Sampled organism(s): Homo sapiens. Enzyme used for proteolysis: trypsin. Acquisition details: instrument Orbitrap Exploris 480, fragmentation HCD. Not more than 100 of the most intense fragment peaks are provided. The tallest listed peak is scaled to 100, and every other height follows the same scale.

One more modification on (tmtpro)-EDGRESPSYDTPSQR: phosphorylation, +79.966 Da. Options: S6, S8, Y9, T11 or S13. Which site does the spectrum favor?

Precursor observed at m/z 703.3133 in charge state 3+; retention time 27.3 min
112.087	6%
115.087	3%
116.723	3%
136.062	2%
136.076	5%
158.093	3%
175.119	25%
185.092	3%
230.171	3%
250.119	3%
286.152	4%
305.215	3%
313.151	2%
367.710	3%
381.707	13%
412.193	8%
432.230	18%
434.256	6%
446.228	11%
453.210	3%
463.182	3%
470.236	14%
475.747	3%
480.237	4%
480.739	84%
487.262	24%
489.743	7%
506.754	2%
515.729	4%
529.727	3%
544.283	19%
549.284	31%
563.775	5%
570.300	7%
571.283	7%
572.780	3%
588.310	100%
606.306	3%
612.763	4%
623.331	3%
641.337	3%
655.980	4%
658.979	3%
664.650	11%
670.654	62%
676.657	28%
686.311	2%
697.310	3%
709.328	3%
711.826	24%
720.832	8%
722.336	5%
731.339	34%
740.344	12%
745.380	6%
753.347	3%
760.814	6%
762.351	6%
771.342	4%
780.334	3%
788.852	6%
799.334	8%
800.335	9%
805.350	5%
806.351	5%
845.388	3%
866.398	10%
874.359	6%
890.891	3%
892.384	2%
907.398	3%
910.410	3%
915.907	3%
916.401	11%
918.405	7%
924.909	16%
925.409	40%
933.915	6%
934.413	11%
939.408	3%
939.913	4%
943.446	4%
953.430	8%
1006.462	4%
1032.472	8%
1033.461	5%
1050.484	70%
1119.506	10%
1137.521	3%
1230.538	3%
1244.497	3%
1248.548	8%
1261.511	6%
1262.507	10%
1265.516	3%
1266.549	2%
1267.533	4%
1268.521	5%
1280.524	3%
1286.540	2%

Evidence: b6^2 at 529.727, y8 at 953.430 and y9 at 1050.484. Fits S6. Does not fit S8. Modification at S6 explains y7 at 866.398, y8 at 953.430 and y9 at 1050.484; modification at Y9 does not. Putting the modification on S6 matches y5 at 588.310, y7 at 866.398 and y9 at 1050.484; putting it on T11 does not. The site turns out to be S6: (tmtpro)-EDGRES(ph)PSYDTPSQR.

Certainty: 0.99
Explained peaks: 112.087 [imm. R-NH3], 136.076 [imm. Y], 158.093 [y1-NH3], 175.119 [y1], 185.092 [int PS], 286.152 [y2-NH3], 305.215 [tag ion], 313.151 [int PSQ], 381.707 [b4^2], 434.256 [b1], 446.228 [b5^2], 463.182 [int PSYD], 470.236 [y4-NH3], 480.739 [b6-H3PO4^2], 487.262 [y4], 529.727 [b6^2], 549.284 [b2], 570.300 [y5-H2O], 571.283 [y5-NH3], 572.780 [b8-H3PO4^2], 588.310 [y5], 606.306 [b3], 612.763 [b8-H2O^2], 670.654 [precursor-H3PO4^3], 686.311 [y6-NH3], 697.310 [precursor-H2O^3], 711.826 [b10-H3PO4^2], 731.339 [y13-H3PO4^2], 745.380 [b4-NH3], 760.814 [b10^2], 762.351 [b11-H3PO4^2], 780.334 [y13^2], 788.852 [y14-H3PO4^2], 866.398 [y7], 953.430 [y8], 1032.472 [y9-H2O], 1033.461 [y9-NH3], 1050.484 [y9], 1119.506 [y10-H3PO4], 1248.548 [y11-H3PO4]